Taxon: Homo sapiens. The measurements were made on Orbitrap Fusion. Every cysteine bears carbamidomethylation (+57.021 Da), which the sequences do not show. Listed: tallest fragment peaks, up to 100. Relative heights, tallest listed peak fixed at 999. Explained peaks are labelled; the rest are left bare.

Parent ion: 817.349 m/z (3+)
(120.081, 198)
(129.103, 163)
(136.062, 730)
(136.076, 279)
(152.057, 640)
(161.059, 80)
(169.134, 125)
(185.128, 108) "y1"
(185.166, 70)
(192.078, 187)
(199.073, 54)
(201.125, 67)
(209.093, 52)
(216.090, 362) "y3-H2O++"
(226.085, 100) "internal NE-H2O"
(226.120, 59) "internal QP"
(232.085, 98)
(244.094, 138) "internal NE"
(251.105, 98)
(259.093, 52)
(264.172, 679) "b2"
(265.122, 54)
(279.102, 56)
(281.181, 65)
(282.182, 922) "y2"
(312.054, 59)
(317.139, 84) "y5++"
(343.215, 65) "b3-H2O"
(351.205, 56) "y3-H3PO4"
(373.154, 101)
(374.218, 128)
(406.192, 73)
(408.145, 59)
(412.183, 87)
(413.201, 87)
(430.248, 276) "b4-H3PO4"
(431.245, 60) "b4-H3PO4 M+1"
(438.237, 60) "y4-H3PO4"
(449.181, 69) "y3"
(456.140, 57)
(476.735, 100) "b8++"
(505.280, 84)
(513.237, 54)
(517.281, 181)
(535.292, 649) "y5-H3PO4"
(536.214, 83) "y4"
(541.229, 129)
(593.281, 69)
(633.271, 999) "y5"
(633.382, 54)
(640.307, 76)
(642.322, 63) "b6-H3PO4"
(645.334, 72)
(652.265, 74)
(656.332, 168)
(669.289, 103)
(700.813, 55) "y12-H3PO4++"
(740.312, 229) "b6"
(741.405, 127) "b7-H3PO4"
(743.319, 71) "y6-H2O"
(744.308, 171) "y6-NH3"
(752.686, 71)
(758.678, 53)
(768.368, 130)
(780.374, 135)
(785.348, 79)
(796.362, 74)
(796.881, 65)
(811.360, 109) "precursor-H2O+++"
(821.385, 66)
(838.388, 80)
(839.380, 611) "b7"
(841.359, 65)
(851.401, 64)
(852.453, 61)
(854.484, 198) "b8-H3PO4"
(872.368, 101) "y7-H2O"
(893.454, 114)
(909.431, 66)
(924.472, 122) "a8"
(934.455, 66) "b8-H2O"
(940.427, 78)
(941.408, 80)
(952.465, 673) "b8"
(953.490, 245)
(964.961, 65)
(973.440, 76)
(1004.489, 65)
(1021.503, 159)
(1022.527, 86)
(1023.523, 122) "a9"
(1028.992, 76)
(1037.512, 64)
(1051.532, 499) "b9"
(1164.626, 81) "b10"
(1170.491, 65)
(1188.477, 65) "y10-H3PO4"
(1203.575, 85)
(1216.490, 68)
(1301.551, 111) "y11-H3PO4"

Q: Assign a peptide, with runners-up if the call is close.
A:
1. R[Label:13C(6)15N(4)]PPS[Phospho]PDVIVLS[Phospho]DNEQPSS[Phospho]PR[Label:13C(6)15N(4)] [0.98]

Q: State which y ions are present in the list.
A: y1, y2, y3, y4 and y5.

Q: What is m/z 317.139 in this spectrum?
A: Assignment for m/z 317.139: y5++, i.e. the last 5 residues (PSSPR), charge 2+.

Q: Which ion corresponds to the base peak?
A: For m/z 633.271, the assignment is y5: the last 5 residues (PSSPR), charge 1+.

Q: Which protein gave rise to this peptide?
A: Transcriptional repressor p66-alpha (GATAD2A, Q86YP4), residues 97 to 116.